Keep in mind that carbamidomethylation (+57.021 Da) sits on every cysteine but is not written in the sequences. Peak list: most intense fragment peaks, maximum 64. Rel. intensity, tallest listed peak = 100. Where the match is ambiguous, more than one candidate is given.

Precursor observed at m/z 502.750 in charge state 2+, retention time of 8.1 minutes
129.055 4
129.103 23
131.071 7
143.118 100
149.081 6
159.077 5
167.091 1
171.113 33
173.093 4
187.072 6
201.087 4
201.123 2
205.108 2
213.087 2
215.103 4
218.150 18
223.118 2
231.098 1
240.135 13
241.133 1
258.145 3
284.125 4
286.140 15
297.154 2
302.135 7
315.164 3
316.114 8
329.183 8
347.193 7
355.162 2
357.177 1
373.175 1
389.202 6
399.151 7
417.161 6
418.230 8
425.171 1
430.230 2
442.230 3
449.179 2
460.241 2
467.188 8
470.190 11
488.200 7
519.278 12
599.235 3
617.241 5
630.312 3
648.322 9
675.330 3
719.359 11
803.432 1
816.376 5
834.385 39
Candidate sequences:
1. GLDSSEQLR (moderate)
Fragment ions:
129.055 4 none
129.103 23 none
131.071 7 none
143.118 100 a2
149.081 6 none
159.077 5 none
167.091 1 none
171.113 33 b2
173.093 4 none
187.072 6 none
201.087 4 none
201.123 2 none
205.108 2 none
213.087 2 none
215.103 4 none
218.150 18 none
223.118 2 none
231.098 1 none
240.135 13 none
241.133 1 none
258.145 3 a3
284.125 4 none
286.140 15 b3
297.154 2 none
302.135 7 none
315.164 3 none
316.114 8 none
329.183 8 none
347.193 7 none
355.162 2 b4-H2O
357.177 1 none
373.175 1 b4
389.202 6 none
399.151 7 none
417.161 6 none
418.230 8 none
425.171 1 none
430.230 2 none
442.230 3 none
449.179 2 none
460.241 2 none
467.188 8 none
470.190 11 none
488.200 7 none
519.278 12 none
599.235 3 none
617.241 5 none
630.312 3 none
648.322 9 none
675.330 3 none
719.359 11 y6
803.432 1 none
816.376 5 y7-H2O
834.385 39 y7

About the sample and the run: Sample species: Mus musculus. Adult mouse testis lysate in nondenaturing buffer; IP with anti-SMG6, anti-SMG7 or rabbit IgG on Dynabeads Protein G; washed; nanoLC (C18, 30 min gradient) Orbitrap MS with HCD data-dependent acquisition. Sample conditions: material: testis lysate; treatment: immunoprecipitation with anti-SMG7. The sample was digested using trypsin. For these measurements the instrument was LTQ Orbitrap Elite and fragmentation was done by HCD.